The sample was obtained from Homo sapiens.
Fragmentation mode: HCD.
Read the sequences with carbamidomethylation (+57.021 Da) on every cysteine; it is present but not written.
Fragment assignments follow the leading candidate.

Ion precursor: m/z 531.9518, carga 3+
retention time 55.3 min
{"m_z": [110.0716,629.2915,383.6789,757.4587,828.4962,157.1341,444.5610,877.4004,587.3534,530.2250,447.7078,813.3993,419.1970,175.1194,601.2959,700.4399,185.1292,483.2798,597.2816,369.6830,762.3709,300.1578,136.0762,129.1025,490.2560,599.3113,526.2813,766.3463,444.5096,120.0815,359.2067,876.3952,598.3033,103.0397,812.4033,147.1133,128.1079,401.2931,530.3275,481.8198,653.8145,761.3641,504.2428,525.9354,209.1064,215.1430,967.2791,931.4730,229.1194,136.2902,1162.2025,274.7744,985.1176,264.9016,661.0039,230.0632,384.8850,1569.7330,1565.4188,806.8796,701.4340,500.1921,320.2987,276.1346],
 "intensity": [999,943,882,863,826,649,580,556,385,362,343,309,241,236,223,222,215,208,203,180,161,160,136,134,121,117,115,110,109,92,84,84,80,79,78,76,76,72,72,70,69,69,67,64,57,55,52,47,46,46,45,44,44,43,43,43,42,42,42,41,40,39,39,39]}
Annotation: 110.0716: H immonium; 175.1194: y1; 229.1194: int EV; 300.1578: int LGE; 383.6789: b6++; 401.2931: y3; 419.1970: b7++; 447.7078: b8++; 483.2798: y9++; 526.2813: parent-NH3+++; 530.2250: b4; 530.3275: y4; 587.3534: y5; 597.2816: b11++; 601.2959: a5; 629.2915: b5; 700.4399: y6; 757.4587: y7; 766.3463: b6; 828.4962: y8; 876.3952: b8-H2O
Proposed peptide: RDEEVHAGLGELLR (99%)
Modified residues: none
Molecular formula: C67H112N22O23
Calculated monoisotopic mass: 1592.8271 Da
Error: +4.1 ppm
Explained intensity: 60%
Cleavages seen: 9 of 13
Species: Homo sapiens
Residues the ladder does not order: R1-E4